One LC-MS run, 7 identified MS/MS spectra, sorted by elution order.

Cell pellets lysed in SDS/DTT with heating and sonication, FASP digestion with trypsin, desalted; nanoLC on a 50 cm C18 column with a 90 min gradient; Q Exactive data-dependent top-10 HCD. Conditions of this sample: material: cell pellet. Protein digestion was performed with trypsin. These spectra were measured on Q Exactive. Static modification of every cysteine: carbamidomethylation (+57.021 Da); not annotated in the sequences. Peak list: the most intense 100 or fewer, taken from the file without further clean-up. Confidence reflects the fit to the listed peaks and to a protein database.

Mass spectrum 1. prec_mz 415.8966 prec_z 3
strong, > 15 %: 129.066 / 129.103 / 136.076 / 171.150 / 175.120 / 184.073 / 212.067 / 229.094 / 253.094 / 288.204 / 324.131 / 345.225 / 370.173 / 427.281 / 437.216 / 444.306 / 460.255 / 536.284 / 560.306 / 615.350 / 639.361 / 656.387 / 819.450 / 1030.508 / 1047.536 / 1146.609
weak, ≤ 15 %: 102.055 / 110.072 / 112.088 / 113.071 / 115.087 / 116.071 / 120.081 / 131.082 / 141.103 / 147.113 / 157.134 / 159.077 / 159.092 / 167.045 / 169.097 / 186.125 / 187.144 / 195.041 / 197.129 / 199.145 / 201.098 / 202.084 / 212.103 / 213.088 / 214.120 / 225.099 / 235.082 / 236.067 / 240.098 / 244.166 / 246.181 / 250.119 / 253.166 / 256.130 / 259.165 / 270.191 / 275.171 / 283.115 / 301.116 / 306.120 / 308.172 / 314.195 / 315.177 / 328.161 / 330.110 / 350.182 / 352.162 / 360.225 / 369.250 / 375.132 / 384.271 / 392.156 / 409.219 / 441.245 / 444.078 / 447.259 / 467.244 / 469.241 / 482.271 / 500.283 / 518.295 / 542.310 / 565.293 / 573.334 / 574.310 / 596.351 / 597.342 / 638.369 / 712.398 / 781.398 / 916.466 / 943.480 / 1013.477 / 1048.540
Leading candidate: VVNNYPDIRR 99%
Fragment ions: 175.120: y1, 444.306: y3, 656.387: y5, 819.450: y6, 1047.536: y8, 1146.609: y9, 199.145: b2, 536.284: b9^2, 314.195: y2-NH3, 427.281: y3-NH3, 542.310: y4-NH3, 638.369: y5-H2O, 639.361: y5-NH3, 916.466: y7-NH3, 1030.508: y8-NH3, 565.293: y9-NH3^2, 409.219: b4-H2O, 171.150: a2, 186.125: int. VN-CO, 201.098: int. NN-CO, 213.088: int. PD, 214.120: int. VN, 229.094: int. NN, 270.191: int. IR, 328.161: int. VNN, 392.156: int. NNY, 482.271: int. PDIR, 112.088: immonium R-NH3, 136.076: immonium Y, 1048.540: y8 isotope
Likely co-fragmented peptide: DHAIVPPASNVK/3 at m/z 416.56, with 147.113: y1, 246.181: y2, 253.094: b2, 324.131: b3, 360.225: y3, 437.216: b4, 447.259: y4, 518.295: y5, 615.350: y6, 712.398: y7

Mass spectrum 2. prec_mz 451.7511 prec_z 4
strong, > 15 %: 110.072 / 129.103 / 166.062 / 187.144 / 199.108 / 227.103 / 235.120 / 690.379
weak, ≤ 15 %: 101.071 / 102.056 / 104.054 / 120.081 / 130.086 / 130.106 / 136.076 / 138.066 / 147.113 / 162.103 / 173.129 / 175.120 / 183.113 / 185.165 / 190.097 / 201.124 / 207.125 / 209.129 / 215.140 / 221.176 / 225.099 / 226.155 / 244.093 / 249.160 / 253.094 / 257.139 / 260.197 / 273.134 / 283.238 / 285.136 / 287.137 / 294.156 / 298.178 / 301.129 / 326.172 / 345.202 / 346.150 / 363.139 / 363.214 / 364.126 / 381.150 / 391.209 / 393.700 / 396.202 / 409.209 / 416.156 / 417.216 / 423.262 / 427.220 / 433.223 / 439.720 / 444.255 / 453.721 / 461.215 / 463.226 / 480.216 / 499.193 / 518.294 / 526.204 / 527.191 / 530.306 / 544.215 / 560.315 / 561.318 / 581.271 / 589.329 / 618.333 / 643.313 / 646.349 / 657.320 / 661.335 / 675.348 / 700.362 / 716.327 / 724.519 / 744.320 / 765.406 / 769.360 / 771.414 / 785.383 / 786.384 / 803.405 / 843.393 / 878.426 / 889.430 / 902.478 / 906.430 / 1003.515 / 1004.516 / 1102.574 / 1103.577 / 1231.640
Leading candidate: IKPHPEVTVQDHYLK 99%
Fragment ions: 147.113: y1, 260.197: y2, 423.262: y3, 560.315: y4, 675.348: y5, 803.405: y6, 902.478: y7, 1003.515: y8, 1102.574: y9, 1231.640: y10, 129.103: y1-H2O, 130.086: y1-NH3, 785.383: y6-H2O, 786.384: y6-NH3, 393.700: y6-NH3^2, 326.172: int. PEV, 363.214: int. KPH, 381.150: int. QDH, 416.156: int. DHY, 427.220: int. PEVT, 461.215: int. PHPE, 544.215: int. QDHY, 661.335: int. PHPEVT, 101.071: immonium Q, 102.056: immonium E, 110.072: immonium H, 136.076: immonium Y, 130.106: y1-H2O isotope, 561.318: y4 isotope, 1004.516: y8 isotope, 1103.577: y9 isotope

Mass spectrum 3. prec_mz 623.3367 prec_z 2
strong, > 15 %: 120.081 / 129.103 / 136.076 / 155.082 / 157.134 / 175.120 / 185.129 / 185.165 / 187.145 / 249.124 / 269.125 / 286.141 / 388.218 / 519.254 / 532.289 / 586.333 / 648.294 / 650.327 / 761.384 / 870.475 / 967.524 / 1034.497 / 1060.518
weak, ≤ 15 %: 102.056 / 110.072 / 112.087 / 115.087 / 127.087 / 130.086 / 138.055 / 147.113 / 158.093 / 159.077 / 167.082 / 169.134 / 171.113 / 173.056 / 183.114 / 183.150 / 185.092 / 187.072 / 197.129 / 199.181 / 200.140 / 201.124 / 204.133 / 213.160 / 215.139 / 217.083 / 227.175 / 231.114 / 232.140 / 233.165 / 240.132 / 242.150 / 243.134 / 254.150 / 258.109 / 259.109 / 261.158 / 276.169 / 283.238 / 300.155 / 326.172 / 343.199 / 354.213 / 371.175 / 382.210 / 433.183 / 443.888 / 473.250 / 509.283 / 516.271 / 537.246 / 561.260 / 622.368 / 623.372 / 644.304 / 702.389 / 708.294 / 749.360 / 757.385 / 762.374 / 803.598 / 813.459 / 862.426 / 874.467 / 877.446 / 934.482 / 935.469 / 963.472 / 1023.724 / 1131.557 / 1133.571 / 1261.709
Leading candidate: LTPGNILNM(+15.99)TR 90%
Fragment ions: 175.120: y1, 276.169: y2, 537.246: y4, 650.327: y5, 382.210: y6^2, 877.446: y7, 934.482: y8, 516.271: y9^2, 215.139: b2, 158.093: y1-NH3, 473.250: y4-CH4SO, 586.333: y5-CH4SO, 813.459: y7-CH4SO, 870.475: y8-CH4SO, 197.129: b2-H2O, 187.145: a2, 112.087: immonium R-NH3

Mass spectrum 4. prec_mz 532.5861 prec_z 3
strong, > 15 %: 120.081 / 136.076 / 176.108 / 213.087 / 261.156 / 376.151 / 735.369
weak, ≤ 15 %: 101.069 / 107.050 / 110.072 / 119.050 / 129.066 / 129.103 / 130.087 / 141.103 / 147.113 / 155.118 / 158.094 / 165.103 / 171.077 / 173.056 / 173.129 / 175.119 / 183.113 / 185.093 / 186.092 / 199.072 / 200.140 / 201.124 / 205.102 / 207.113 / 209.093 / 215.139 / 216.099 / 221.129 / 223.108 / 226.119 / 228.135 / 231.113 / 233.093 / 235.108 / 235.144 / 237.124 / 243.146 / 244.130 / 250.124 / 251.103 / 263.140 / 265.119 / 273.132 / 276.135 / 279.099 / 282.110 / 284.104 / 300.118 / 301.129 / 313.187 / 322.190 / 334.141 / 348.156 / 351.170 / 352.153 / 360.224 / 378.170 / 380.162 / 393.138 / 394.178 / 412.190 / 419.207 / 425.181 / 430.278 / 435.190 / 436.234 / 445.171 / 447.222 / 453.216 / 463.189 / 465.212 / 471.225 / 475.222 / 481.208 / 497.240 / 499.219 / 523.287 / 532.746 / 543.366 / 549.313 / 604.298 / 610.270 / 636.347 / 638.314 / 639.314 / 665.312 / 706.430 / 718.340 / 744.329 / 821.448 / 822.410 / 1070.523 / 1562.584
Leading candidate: FTYSFQSPDYVNK 99%
Fragment ions: 147.113: y1, 261.156: y2, 360.224: y3, 523.287: y4, 638.314: y5, 735.369: y6, 412.190: b3, 499.219: b4, 129.103: y1-H2O, 130.087: y1-NH3, 243.146: y2-H2O, 244.130: y2-NH3, 718.340: y6-NH3, 665.312: y11-H2O^2, 231.113: b2-H2O, 394.178: b3-H2O, 481.208: b4-H2O, 221.129: a2, 471.225: a4, 185.093: int. SP, 207.113: int. SF-CO, 213.087: int. PD, 216.099: int. QS, 223.108: int. YS-CO, 233.093: int. YS-H2O, 235.108: int. SF, 235.144: int. YV-CO, 237.124: int. TY-CO, 251.103: int. YS, 263.140: int. YV, 265.119: int. TY, 276.135: int. FQ, 279.099: int. DY, 282.110: int. SPD-H2O, 300.118: int. SPD, 334.141: int. TYS-H2O, 352.153: int. TYS, 376.151: int. PDY, 475.222: int. PDYV, 120.081: immonium F, 136.076: immonium Y, 639.314: y5 isotope
Likely co-fragmented peptide: NLYHSEAFSINFR/3 at m/z 533.27, with 175.119: y1, 228.135: b2, 322.190: y2, 436.234: y3, 549.313: y4, 636.347: y5, 744.329: b6, 1070.523: y9

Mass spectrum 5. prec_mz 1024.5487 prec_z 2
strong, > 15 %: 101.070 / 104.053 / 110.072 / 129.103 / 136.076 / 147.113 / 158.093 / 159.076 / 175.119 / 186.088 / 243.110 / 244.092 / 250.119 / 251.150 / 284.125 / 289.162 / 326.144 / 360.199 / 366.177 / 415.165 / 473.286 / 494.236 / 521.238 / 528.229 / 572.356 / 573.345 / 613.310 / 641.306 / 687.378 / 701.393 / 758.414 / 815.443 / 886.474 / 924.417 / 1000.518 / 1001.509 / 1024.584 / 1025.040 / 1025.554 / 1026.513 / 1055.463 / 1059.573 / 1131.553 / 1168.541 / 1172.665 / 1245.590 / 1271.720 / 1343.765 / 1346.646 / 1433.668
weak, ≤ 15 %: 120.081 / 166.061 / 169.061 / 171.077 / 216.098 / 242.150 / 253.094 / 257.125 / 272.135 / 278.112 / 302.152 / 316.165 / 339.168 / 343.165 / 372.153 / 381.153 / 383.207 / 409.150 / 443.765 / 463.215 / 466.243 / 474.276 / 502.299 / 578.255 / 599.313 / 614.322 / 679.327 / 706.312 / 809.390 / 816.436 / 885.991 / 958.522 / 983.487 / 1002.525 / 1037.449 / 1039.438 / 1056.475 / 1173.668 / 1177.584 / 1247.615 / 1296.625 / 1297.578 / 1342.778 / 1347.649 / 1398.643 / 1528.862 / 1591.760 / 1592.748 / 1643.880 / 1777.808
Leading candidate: NYKDGQAVITSLANAGNALK 99%
Fragment ions: 147.113: y1, 502.299: y5, 573.345: y6, 687.378: y7, 758.414: y8, 958.522: y10, 1059.573: y11, 1172.665: y12, 1271.720: y13, 1342.778: y14, 885.991: y18^2, 278.112: b2, 521.238: b4, 578.255: b5, 706.312: b6, 1177.584: b11, 129.103: y1-H2O, 250.119: a2, 101.070: immonium Q, 136.076: immonium Y, 1173.668: y12 isotope
Likely co-fragmented peptide: LHDQFPADMIQGGAGTSTNMNANEVIANR/3 at m/z 1024.82, with 175.119: y1, 251.150: b2, 289.162: y2, 360.199: y3, 366.177: b3, 473.286: y4, 494.236: b4, 641.306: b5, 701.393: y6, 809.390: b7, 886.474: y8, 924.417: b8, 1000.518: y9, 1055.463: b9, 1131.553: y10, 1168.541: b10, 1346.646: y12

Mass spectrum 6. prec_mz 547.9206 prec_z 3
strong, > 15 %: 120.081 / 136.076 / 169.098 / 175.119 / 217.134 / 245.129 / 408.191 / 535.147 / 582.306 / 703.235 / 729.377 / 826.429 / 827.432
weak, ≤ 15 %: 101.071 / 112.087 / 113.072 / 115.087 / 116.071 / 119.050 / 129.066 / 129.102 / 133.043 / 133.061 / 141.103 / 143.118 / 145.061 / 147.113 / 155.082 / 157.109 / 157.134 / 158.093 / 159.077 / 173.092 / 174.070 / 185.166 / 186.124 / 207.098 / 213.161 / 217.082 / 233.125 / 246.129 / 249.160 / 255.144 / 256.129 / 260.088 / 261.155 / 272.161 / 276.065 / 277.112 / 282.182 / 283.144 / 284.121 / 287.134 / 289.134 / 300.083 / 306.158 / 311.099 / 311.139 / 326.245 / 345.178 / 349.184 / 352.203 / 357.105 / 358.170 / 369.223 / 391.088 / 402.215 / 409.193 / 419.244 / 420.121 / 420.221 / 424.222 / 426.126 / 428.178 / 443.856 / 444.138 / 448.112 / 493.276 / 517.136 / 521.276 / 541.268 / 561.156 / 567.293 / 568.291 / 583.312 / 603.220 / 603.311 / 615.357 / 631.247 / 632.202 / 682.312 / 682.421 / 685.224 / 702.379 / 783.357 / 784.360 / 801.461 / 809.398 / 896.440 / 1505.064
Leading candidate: SGDCDPALPFYIMR 99%
Fragment ions: 175.119: y1, 306.158: y2, 419.244: y3, 582.306: y4, 729.377: y5, 826.429: y6, 145.061: b2, 260.088: b3, 420.121: b4, 535.147: b5, 632.202: b6, 703.235: b7, 157.109: y1-H2O, 158.093: y1-NH3, 289.134: y2-NH3, 402.215: y3-NH3, 283.144: y4-NH3^2, 809.398: y6-NH3, 603.311: y10-NH3^2, 517.136: b5-H2O, 685.224: b7-H2O, 141.103: int. PA-CO, 169.098: int. PA, 217.134: int. PF-CO, 245.129: int. PF, 276.065: int. DC, 282.182: int. PAL, 311.139: int. FY, 408.191: int. PFY, 424.222: int. FYI, 448.112: int. GDCD, 521.276: int. LPFY, 112.087: immonium R-NH3, 120.081: immonium F, 133.043: immonium C(cam), 136.076: immonium Y, 246.129: int. PF isotope, 409.193: int. PFY isotope, 583.312: y4 isotope, 827.432: y6 isotope

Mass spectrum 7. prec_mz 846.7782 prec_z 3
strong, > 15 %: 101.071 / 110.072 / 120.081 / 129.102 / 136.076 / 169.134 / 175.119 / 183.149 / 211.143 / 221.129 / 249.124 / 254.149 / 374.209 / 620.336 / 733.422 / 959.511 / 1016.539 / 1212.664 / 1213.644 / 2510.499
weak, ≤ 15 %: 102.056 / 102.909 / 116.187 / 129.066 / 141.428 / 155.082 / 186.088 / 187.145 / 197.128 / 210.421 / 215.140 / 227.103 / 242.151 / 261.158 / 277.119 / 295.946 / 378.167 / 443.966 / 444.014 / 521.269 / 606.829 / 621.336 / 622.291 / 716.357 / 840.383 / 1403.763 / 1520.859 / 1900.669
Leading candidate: TFELADYPIYLPVGPEIVTGSTR 90%
Fragment ions: 175.119: y1, 521.269: y5, 620.336: y6, 733.422: y7, 959.511: y9, 1016.539: y10, 1212.664: y12, 606.829: y12^2, 249.124: b2, 378.167: b3, 840.383: b7, 221.129: a2, 155.082: int. GP, 169.134: int. PV-CO, 183.149: int. PI-CO, 197.128: int. PV, 211.143: int. PI, 227.103: int. PE, 254.149: int. PVG, 277.119: int. FE, 374.209: int. YPI, 102.056: immonium E, 120.081: immonium F, 136.076: immonium Y, 621.336: y6 isotope